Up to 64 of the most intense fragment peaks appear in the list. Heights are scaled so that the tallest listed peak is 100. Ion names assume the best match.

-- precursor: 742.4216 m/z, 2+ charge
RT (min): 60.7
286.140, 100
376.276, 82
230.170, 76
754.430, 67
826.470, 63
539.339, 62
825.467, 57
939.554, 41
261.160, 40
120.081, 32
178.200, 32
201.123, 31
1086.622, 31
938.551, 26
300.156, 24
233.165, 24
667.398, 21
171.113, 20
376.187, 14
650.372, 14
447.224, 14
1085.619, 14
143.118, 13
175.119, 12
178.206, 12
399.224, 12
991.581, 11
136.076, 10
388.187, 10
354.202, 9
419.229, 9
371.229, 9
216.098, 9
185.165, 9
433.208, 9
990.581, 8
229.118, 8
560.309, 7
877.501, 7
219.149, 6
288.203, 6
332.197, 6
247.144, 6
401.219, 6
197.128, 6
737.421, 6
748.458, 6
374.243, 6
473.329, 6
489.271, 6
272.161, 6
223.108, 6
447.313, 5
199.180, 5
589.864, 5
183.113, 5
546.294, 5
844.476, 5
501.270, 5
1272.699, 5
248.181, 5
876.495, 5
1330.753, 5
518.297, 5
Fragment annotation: y1+ = 376.276, y2+ = 539.339, y3+ = 667.398, y4+ = 754.430, y5+ = 825.467, y6+ = 938.551, y7+ = 1085.619, b2+ = 171.113, b3+ = 286.140, b4+ = 399.224, b5+ = 546.294, y3-NH3+ = 650.372, a2+ = 143.118, a4+ = 371.229, a5+ = 518.297, internal DI-CO = 201.123, internal SQ = 216.098, internal DI = 229.118, internal IF-CO = 233.165, internal IF = 261.160, internal LAS = 272.161, internal ADI = 300.156, internal FLA = 332.197, internal IFL = 374.243, internal DIF = 376.187, internal FLAS = 419.229, internal ADIF = 447.224, internal DIFL = 489.271, imm(F) = 120.081, imm(Y) = 136.076, whole tag = 230.170
Peptide call: VADIFLASQYK[TMT6plex]
Est. probability: 99%
Chemical formula: C67[13C]4H111N14[15N]O19
Precursor mass error: +0.1 ppm
Explained intensity: 69%
Cleavages seen: 9 of 10
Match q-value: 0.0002
Source protein: Phospholipase B-like 1 (Plbd1, Q8VCI0)
Position in protein: 495-505
Taxon: Mus musculus
Neutral mass: 1482.829 Da
Stretches of unproven order: V1-A2

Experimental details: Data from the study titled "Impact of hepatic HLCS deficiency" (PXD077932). Taxon: Mus musculus. The sample: run type: fraction series; material: liver; genotype: Hlcs floxed; time: 24 h fasted; tmt mix: eGFP-injected control and iCre-injected Hlcs liver knockout; fraction: 6. The enzyme used for digestion was trypsin. Fragmentation was carried out by HCD, with Orbitrap Fusion Lumos as the instrument.